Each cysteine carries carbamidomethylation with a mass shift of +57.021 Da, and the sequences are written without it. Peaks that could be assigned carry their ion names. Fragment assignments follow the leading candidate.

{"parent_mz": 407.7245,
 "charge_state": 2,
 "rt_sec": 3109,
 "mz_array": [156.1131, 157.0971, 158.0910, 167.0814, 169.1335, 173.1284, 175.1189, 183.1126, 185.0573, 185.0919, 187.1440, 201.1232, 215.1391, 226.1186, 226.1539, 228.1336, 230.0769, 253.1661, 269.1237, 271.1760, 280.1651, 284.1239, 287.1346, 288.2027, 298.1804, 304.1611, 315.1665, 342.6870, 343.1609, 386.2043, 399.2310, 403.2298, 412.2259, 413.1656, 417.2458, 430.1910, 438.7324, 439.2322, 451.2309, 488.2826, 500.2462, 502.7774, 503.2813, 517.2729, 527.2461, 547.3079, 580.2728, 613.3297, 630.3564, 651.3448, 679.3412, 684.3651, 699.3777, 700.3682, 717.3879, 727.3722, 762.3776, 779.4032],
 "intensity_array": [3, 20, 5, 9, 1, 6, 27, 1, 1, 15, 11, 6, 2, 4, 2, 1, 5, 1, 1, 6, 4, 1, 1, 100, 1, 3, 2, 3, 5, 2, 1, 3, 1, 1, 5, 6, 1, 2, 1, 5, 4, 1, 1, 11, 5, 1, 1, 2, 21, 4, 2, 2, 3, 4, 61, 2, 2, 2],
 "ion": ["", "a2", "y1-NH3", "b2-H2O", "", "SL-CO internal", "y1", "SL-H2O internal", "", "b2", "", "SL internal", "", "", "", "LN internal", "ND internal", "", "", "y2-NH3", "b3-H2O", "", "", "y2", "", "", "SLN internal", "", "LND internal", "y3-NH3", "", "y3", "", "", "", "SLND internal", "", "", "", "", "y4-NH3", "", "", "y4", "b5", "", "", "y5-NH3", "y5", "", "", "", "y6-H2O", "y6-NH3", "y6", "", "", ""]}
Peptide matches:
1) PSLNDIR, probability 99%
Modified residues: none
Protein's organism: Ruegeria pomeroyi
Residues whose order the peaks leave open: none
Apparently also in the isolation window: TIKPQYALER, charge 3, m/z 406.90; its peaks: 215.14 = b2; 304.16 = y2; 417.25 = y3; 488.28 = y4; 651.34 = y5; 779.40 = y6

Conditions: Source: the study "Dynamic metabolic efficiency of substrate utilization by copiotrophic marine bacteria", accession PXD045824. Species listed for the study: Alteromonas macleodii and Ruegeria pomeroyi DSS-3. Conditions of this sample: strain: DSS-3; material: cells; medium: glucose + acetate. Digestion: trypsin. Tandem mass spectra were obtained on Orbitrap Fusion.